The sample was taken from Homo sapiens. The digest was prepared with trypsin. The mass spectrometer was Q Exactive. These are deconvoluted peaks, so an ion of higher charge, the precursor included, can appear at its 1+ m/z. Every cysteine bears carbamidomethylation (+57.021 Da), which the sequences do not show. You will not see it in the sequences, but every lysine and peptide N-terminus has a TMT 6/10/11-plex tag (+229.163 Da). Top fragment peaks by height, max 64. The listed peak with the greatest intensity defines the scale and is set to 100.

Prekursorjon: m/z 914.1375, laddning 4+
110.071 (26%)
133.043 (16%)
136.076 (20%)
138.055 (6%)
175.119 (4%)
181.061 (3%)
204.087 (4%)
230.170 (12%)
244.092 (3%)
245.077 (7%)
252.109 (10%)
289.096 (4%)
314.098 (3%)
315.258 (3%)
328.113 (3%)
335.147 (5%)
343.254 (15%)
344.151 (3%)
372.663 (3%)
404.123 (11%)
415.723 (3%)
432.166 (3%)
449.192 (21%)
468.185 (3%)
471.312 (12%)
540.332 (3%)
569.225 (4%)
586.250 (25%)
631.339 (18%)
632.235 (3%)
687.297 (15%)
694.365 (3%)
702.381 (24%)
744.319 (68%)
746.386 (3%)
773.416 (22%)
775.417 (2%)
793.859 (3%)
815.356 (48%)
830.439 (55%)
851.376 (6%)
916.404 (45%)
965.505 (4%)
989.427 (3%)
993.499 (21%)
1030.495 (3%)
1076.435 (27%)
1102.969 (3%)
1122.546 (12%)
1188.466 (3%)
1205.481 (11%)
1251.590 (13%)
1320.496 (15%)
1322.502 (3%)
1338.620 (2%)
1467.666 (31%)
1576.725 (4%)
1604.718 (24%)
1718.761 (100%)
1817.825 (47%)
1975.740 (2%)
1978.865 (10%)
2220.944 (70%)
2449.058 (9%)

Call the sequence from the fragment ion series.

Precursor m/z 914.1375, charge 4+, neutral mass 3652.521 Da.

y series | from C-terminus | start H2O + H+ (19.018):
y1 175.119: +156.101 = R
y2 335.147: +160.028 = C(+57.02)
y3 449.192: +114.045 = N
y4 586.250: +137.058 = H
y5 687.297: +101.047 = T
y6 744.319: +57.022 = G
y7 815.356: +71.037 = A
y8 916.404: +101.048 = T
y9 1076.435: +160.031 = C(+57.02)
y10 1205.481: +129.046 = E
y11 1320.496: +115.015 = D
From the last y ion up to MH+: 2333.03 = an unassigned stretch

b ions: N-terminus first, starting mass one proton (1.007):
b1 343.254: +342.247 = L/I with the terminal +229.16
b2 471.312: +128.058 = Q
b3 631.339: +160.027 = C(+57.02)
b4 702.381: +71.042 = A
b5 773.416: +71.035 = A
b6 830.439: +57.023 = G
b7 993.499: +163.060 = Y
b8 1122.546: +129.047 = E
b9 1251.590: +129.044 = tentatively E
b10 1338.620: +87.030 = S
b11 1467.666: +129.046 = E
b12 1604.718: +137.052 = H
b13 1718.761: +114.043 = N
b14 1817.825: +99.064 = V
b 2220.944: +403.119 = an unassigned stretch
b 2449.058: +228.114 = a gap that fits D + L/I, or E + V (order open)

Joining the ladders at b 2220.944 and y 1320.496: 113.10 = L/I

Together the steps give LQCAAGYE<gap 129.044>SEHNV<gap 403.119>LDECTAGTHNCR, with each open stretch written as its mass. L = Leu or Ile.

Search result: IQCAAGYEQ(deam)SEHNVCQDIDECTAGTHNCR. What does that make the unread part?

- Q(deam): calculated 129.043, observed 129.044
- C(cam)QD: calculated 403.116, observed 403.119
Total: 3652.524 Da calculated, 3652.521 Da from the precursor.

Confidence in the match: near certain, 98%
Fragment ions: {"immonium H": 110.07, "immonium C(cam)": 133.04, "immonium Y": 136.08, "y(1)": 175.12, "cleaved tag": 230.17, "internal-QD": 244.09, "internal-DE": 245.08, "internal-HN": 252.11, "internal-QC": 289.10, "a(1)": 315.26, "y(2)": 335.15, "b(1)": 343.25, "y(5)²⁺": 344.15, "y(6)²⁺": 372.66, "internal-CQD": 404.12, "y(3)-NH3": 432.17, "y(3)": 449.19, "internal-SEHN": 468.19, "b(2)": 471.31, "y(4)-NH3": 569.23, "y(4)": 586.25, "b(3)": 631.34, "y(5)": 687.30, "b(4)": 702.38, "y(6)": 744.32, "b(5)": 773.42, "b(12)-H2O²⁺": 793.86, "y(7)": 815.36, "b(6)": 830.44, "b(13)-NH3²⁺": 851.38, "y(8)": 916.40, "a(7)": 965.51, "b(15)²⁺": 989.43, "b(7)": 993.50, "y(9)": 1076.44, "b(8)": 1122.55, "y(10)": 1205.48, "b(9)": 1251.59, "y(11)": 1320.50, "y(22)-NH3²⁺": 1322.50, "b(10)": 1338.62, "b(11)": 1467.67, "a(12)": 1576.73, "b(12)": 1604.72, "b(13)": 1718.76, "b(14)": 1817.83, "b(17)": 2220.94, "b(19)": 2449.06}